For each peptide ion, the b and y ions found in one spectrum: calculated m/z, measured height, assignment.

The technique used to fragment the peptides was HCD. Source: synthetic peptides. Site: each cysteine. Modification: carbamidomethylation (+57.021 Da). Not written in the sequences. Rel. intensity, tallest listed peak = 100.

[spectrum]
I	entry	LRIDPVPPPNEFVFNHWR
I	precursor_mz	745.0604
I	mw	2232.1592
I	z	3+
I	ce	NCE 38
MZ	intensity	Annotation
175.119	35	y(1)
270.192	4	b(2)
298.182	4	b(5)(2+)
361.198	10	y(2)
396.242	5	b(7)(2+)
498.303	89	b(4)
595.356	29	b(5)
612.300	10	y(4)
673.325	13	y(10)(2+)
694.425	100	b(6)
721.852	26	y(11)(2+)
759.369	27	y(5)
770.378	5	y(12)(2+)
791.477	4	b(7)
858.437	19	y(6)
1005.505	19	y(7)
1134.548	12	y(8)
1228.668	4	b(11)
1248.591	11	y(9)
1345.644	31	y(10)
1442.696	15	y(11)

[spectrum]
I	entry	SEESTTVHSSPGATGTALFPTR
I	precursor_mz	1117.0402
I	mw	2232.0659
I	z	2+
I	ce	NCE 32
MZ	intensity	Annotation
175.119	10	y(1)
217.082	10	b(2)
346.124	9	b(3)
373.219	30	y(3)
433.157	7	b(4)
520.288	12	y(4)
633.372	10	y(5)
635.252	6	b(6)
750.384	49	y(15)(2+)
862.478	6	y(8)
871.379	26	b(8)
900.966	6	y(18)(2+)
944.482	6	y(19)(2+)
958.411	20	b(9)
963.526	10	y(9)
1045.443	15	b(10)
1091.584	9	y(11)
1188.637	100	y(12)
1275.669	55	y(13)
1362.701	85	y(14)
1499.760	71	y(15)
1598.828	10	y(16)
1699.876	10	y(17)

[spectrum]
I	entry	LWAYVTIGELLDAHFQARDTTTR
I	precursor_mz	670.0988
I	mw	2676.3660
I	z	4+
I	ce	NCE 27
MZ	intensity	Annotation
300.171	61	b(2)
371.208	23	b(3)
435.222	12	y(11)(3+)
478.262	2	y(4)
511.259	2	y(13)(3+)
534.271	5	b(4)
548.281	5	y(9)(2+)
548.953	2	y(14)(3+)
591.967	2	y(15)(3+)
610.975	16	y(16)(3+)
616.810	5	y(10)(2+)
633.340	4	b(5)
648.669	18	y(17)(3+)
652.329	16	y(11)(2+)
682.352	45	y(18)(3+)
709.842	22	y(12)(2+)
715.375	33	y(19)(3+)
734.387	3	b(6)
766.384	27	y(13)(2+)
769.729	28	y(20)(3+)
793.408	50	y(21)(3+)
822.926	17	y(14)(2+)
847.471	3	b(7)
855.435	7	y(22)(3+)
887.448	13	y(15)(2+)
915.958	100	y(16)(2+)
972.500	28	y(17)(2+)
1023.024	49	y(18)(2+)
1072.558	13	y(19)(2+)

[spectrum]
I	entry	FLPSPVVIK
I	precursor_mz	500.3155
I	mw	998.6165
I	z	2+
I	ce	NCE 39
MZ	intensity	Annotation
147.113	35	y(1)
260.197	28	y(2)
261.160	12	b(2)
278.197	16	y(5)(2+)
359.265	32	y(3)
370.239	22	y(7)(2+)
458.334	7	y(4)
555.386	100	y(5)
642.419	47	y(6)
739.471	62	y(7)